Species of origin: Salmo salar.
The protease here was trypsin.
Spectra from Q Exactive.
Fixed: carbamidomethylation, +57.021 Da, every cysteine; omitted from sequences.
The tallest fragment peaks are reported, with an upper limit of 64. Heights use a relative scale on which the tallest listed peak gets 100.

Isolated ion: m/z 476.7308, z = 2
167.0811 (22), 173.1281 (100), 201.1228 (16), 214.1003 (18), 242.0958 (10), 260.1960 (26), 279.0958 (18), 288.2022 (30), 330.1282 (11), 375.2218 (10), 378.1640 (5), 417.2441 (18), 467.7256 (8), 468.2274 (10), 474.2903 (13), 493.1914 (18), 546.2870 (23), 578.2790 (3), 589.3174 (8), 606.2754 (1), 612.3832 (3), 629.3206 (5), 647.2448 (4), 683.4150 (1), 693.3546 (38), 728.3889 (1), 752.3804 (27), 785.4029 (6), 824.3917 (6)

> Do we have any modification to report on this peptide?
No, none to report.

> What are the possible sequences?
QMFEEIR
Chance of being right: 0.99
Other contenders: none found

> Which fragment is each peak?
b2-H2O 242.10, y2 288.20, y3 417.24, precursor-H2O^2 467.73, precursor-H2O^2 M+1 468.23, y4 546.29, b5-H2O 647.24, y5 693.35, y6 824.39

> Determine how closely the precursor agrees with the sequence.
Calculation gives m/z 476.7315, hence an error of -1.4 ppm.